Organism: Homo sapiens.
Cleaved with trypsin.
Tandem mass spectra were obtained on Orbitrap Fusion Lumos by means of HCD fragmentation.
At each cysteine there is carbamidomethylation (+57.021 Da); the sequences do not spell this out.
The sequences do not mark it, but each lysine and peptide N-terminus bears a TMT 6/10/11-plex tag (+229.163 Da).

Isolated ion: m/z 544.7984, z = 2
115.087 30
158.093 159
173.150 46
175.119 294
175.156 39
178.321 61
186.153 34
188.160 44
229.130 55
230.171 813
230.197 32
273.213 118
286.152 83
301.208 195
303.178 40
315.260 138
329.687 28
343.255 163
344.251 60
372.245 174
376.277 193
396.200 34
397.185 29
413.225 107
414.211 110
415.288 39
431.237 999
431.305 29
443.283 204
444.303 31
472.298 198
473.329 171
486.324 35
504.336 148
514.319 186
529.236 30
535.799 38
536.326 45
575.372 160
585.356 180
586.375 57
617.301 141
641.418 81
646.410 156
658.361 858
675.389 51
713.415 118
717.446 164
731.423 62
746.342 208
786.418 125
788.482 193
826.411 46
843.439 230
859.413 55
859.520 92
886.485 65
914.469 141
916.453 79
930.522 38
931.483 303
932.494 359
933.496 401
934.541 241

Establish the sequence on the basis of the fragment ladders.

The 2+ precursor ion, m/z 544.7984, has neutral mass 1087.582 Da.

y series | from C-terminus | start H2O + H+ (19.018):
y1 175.119: +156.101 = R
y(n) 303.178: +128.059 = possibly Q, or A + G (order not shown)
y(n) 431.237: +128.059 = Q
y(n) 617.301: +186.064 = possibly W, or A + D, or E + G (order not shown)
y(n) 746.342: +129.041 = E
From the end of the y ladder to the whole peptide (MH+): 342.25 = L/I with the terminal +229.16

The b ladder begins at 1.007 (a proton) and is read from the N-terminus:
b1 343.255: +342.248 = L/I with the terminal +229.16
b2 472.298: +129.043 = E
b(n) 658.361: +186.063 = possibly W, or A + D, or E + G (order not shown)
b(n) 786.418: +128.057 = Q
b(n) 843.439: +57.021 = G
b(n) 914.469: +71.030 = A
Whole peptide (MH+, less water) minus the last b ion: 156.11 = R

What the steps support is LE[gap 186.063]QGAR; they leave the rest open. Mass does not tell L from I, so L stands for either.

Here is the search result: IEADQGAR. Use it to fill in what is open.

186.063: AD, 186.064 by calculation
Whole peptide: calculated 1087.582 Da, measured 1087.582.

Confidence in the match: 0.99
Ion assignments: 431.237 [y4], 658.361 [b4], 230.171 [tag ion], 175.119 [y1], 843.439 [b6], 746.342 [y7], 472.298 [b2], 343.255 [b1], 158.093 [y1-NH3], 617.301 [y6], 914.469 [b7], 315.260 [a1], 786.418 [b5], 414.211 [y4-NH3], 413.225 [y4-H2O], 286.152 [y3-NH3], 886.485 [a7], 229.130 [y2-NH3], 826.411 [b6-NH3], 303.178 [y3], 535.799 [prec-H2O²⁺], 444.303 [a2], 529.236 [y5-NH3]